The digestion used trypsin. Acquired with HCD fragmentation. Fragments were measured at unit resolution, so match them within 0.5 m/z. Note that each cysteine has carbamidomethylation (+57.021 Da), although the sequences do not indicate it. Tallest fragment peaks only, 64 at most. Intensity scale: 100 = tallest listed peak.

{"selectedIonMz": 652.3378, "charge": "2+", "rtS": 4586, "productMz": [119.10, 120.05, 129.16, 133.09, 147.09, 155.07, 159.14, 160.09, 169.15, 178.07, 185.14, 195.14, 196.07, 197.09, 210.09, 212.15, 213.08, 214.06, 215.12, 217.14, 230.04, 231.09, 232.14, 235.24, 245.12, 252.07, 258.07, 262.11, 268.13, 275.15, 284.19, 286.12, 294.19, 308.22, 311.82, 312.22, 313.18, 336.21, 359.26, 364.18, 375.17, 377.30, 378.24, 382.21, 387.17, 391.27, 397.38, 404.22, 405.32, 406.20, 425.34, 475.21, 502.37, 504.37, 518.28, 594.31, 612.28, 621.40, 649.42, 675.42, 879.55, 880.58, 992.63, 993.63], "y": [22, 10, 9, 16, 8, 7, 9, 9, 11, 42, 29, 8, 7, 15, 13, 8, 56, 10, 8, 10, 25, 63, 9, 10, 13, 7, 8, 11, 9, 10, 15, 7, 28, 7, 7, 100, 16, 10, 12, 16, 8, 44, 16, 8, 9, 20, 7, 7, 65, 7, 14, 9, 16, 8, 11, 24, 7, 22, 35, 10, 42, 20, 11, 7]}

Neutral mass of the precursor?
It comes to 1302.661 Da, via (m/z − 1.00728) × 2.

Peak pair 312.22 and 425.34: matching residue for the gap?
That is a gap of 113.12, so it matches leucine or isoleucine (L/I) (residue mass 113.08).

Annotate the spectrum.
y2+ +PD: 231.09
y3+ +F: 378.24
y4+ +P: 475.21
y5+ +H: 612.28
y8+ +PGI: 879.55
y9+ +I: 992.63
b2+ +DP: 213.08
b3+ +V: 312.22
b4+ +I: 425.34
y5-H2O+: 594.31
b2-H2O+: 195.14
b3-H2O+: 294.19
b5-H2O+: 504.37
a2+: 185.14
a3+: 284.19
a4+: 397.38
y8+ iso1: 880.58
y9+ iso1: 993.63

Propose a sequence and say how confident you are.
DPVIPGIHPFPD (prob. 99%)

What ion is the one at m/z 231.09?
The ion y2+ gives the peak at m/z 231.09; it corresponds to the last 2 residues (PD), charge 1+.

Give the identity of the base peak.
m/z: 312.22 | Ion: b3+ | Description: the first 3 residues (DPV), charge 1+

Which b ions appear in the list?
b2, b3 and b4.